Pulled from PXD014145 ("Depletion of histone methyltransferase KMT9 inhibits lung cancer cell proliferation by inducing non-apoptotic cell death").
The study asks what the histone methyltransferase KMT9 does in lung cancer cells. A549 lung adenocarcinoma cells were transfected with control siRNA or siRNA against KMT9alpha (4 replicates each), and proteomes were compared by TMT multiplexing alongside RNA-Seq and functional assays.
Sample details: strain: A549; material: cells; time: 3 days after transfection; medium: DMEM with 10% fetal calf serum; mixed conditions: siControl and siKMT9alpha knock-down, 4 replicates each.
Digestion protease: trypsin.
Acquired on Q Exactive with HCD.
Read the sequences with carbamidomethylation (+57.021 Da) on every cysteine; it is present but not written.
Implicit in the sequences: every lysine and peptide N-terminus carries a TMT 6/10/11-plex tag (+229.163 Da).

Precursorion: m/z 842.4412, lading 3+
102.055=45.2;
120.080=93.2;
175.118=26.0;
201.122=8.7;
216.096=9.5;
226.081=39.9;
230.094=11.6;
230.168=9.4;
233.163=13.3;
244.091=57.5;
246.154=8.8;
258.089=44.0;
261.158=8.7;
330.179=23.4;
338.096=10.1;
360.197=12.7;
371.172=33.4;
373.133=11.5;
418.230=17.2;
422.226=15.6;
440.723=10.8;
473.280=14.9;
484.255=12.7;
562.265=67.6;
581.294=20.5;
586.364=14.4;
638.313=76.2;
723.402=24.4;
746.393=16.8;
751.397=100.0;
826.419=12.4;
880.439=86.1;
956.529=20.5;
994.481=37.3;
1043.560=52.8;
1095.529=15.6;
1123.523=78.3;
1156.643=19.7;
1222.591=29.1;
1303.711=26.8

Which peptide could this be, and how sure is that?
GMYGIENEVFLSLPCILNAR
How sure: 99%

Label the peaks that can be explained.
102.055 is imm E | 120.080 is imm F | 175.118 is y1 | 201.122 is int. LS | 216.096 is int. EN-CO | 226.081 is int. EN-H2O | 230.094 is int. PC-CO | 230.168 is cleaved tag | 233.163 is int. FL-CO | 244.091 is int. EN | 246.154 is y2 | 258.089 is int. PC | 261.158 is int. FL | 360.197 is y3 | 371.172 is int. LPC | 373.133 is int. ENE | 418.230 is b2 | 422.226 is y7(2+) | 473.280 is y4 | 484.255 is int. LPCI | 581.294 is b3 | 586.364 is y5 | 638.313 is b4 | 723.402 is a5 | 746.393 is y6 | 751.397 is b5 | 826.419 is y7-NH3 | 880.439 is b6 | 956.529 is y8 | 994.481 is b7 | 1043.560 is y9 | 1095.529 is a8 | 1123.523 is b8 | 1156.643 is y10 | 1222.591 is b9 | 1303.711 is y11

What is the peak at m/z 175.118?
It is y1 at m/z 175.118: the last residue (R), charge 1+.

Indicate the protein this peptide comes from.
L-lactate dehydrogenase B chain (LDHB, P07195), residues 280 to 299.

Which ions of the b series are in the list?
b2, b3, b4, b5, b6, b7, b8 and b9.